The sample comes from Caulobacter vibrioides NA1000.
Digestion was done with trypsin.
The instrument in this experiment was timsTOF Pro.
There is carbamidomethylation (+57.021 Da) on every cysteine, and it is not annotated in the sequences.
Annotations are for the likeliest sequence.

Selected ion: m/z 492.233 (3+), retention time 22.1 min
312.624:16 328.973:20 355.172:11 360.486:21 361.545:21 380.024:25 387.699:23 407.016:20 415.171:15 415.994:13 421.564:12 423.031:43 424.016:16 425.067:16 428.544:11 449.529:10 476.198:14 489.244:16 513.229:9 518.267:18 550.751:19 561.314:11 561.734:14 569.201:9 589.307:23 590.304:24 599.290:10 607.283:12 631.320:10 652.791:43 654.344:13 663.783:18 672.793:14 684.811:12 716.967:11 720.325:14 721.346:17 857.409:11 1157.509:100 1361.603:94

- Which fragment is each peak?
  489.24 = b6, 513.23 = y10-H2O++, 518.27 = y5, 550.75 = y11++, 589.31 = y6, 652.79 = y13++, 672.79 = y14-NH3++, 857.41 = y8, 1157.51 = y12, 1361.60 = y14

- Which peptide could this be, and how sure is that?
  IGFGGGEHMASQAGR
Match probability: 99%
Other possibilities: none

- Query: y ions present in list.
  y5, y6, y8, y11, y12, y13 and y14.